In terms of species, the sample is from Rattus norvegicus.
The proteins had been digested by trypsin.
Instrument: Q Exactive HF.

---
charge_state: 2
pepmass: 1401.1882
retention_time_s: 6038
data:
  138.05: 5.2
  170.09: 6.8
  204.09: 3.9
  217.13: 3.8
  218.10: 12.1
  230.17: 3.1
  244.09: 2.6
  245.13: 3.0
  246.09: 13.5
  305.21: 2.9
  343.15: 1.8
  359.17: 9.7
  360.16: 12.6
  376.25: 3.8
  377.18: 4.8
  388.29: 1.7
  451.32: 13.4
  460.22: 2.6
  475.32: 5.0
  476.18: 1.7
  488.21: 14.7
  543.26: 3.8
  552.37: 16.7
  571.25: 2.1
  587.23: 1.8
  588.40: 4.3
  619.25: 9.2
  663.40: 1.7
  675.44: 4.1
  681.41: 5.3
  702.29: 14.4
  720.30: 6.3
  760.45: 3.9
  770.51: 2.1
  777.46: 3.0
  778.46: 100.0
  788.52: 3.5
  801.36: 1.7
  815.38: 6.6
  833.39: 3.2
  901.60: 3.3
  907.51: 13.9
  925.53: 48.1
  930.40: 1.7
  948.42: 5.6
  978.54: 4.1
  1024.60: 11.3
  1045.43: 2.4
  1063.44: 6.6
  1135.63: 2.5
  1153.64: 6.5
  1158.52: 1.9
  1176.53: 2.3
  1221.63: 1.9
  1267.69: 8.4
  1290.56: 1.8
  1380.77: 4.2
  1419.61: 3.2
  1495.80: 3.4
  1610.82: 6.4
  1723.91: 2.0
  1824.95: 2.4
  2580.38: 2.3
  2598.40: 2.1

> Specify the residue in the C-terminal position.
Lysine, i.e. K.

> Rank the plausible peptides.
* NMIPFDQMTIDDLNEVFPETK(tmtpro), probability 0.99

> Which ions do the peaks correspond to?
217.13: PF-CO internal
218.10: a2
244.09: DQ internal
245.13: PF internal
246.09: b2
305.21: intact tag
359.17: b3
360.16: PFD internal
451.32: y1
476.18: DQMT internal
488.21: PFDQ internal
552.37: y2
619.25: PFDQM internal
663.40: y3-H2O
681.41: y3
720.30: PFDQMT internal
760.45: y4-H2O
778.46: y4
925.53: y5
1024.60: y6
1135.63: y7-H2O
1153.64: y7
1267.69: y8
1380.77: y9
1495.80: y10
1610.82: y11
1723.91: y12
1824.95: y13

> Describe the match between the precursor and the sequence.
Expected m/z 1401.1885; deviation -0.2 ppm.

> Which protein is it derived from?
ATP synthase peripheral stalk subunit d, mitochondrial (Atp5pd, P31399), residues 124 to 144.

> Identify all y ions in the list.
y1, y2, y3, y4, y5, y6, y7, y8, y9, y10, y11, y12 and y13.